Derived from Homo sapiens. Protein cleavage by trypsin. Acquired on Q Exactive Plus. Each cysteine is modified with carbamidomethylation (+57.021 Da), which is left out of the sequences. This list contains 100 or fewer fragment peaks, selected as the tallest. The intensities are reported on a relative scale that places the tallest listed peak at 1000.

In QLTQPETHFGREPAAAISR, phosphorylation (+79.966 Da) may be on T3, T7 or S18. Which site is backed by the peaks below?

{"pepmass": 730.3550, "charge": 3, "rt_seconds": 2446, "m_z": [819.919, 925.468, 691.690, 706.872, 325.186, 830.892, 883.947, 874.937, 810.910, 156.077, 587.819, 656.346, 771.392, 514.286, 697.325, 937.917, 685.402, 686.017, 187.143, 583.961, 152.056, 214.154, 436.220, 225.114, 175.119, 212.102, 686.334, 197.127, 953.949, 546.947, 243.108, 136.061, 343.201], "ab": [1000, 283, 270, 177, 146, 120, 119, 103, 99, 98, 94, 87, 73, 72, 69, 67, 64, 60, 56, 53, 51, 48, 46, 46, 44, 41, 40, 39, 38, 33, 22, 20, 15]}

The modification lies on T3, hence QLT(+79.97)QPETHFGREPAAAISR. Ion(s) y13²⁺ at 706.872, y15²⁺ at 819.919 and y16²⁺ at 883.947: match for T3, no match for T7. The ion evidence from y13²⁺ at 706.872, y15²⁺ at 819.919 and y16²⁺ at 883.947 matches a modified T3 and not a modification on S18.

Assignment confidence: 0.99
Peak assignments: 819.919 y15²⁺, 925.468 y17-H3PO4²⁺, 706.872 y13²⁺, 325.186 b3-H3PO4, 883.947 y16²⁺, 874.937 y16-H2O²⁺, 810.910 y15-H2O²⁺, 587.819 y11²⁺, 656.346 y12²⁺, 771.392 y14²⁺, 514.286 y10²⁺, 685.402 y7, 214.154 a2, 175.119 y1, 343.201 y7²⁺